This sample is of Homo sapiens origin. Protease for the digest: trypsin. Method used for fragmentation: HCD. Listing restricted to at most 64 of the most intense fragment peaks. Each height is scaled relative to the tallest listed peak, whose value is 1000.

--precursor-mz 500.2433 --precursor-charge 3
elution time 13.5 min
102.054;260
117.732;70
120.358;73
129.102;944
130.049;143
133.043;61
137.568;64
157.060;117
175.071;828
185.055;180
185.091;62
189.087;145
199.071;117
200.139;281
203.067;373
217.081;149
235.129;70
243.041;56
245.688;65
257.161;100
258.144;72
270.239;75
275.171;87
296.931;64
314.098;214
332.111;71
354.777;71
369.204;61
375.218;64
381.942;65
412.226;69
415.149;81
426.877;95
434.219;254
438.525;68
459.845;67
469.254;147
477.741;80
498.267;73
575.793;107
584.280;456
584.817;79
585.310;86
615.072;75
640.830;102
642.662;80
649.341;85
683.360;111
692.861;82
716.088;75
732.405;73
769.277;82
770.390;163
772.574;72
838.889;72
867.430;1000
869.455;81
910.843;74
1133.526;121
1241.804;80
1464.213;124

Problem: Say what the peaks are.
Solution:
275.171  y2
412.226  y3
469.254  y4
235.129  y4++
584.280  y5
683.360  y6
770.390  y7
867.430  y8
434.219  y8++
498.267  y9++
203.067  b2
332.111  b3
129.102  y1-H2O
257.161  y2-H2O
258.144  y2-NH3
575.793  y11-NH3++
185.055  b2-H2O
314.098  b3-H2O
415.149  b4-H2O
175.071  a2
185.091  internal PS
189.087  internal SE-CO
199.071  internal SE-H2O
200.139  internal AK
217.081  internal SE
102.054  Imm-E

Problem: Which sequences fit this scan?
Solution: DSETAKPSVN(deam)GHQK - high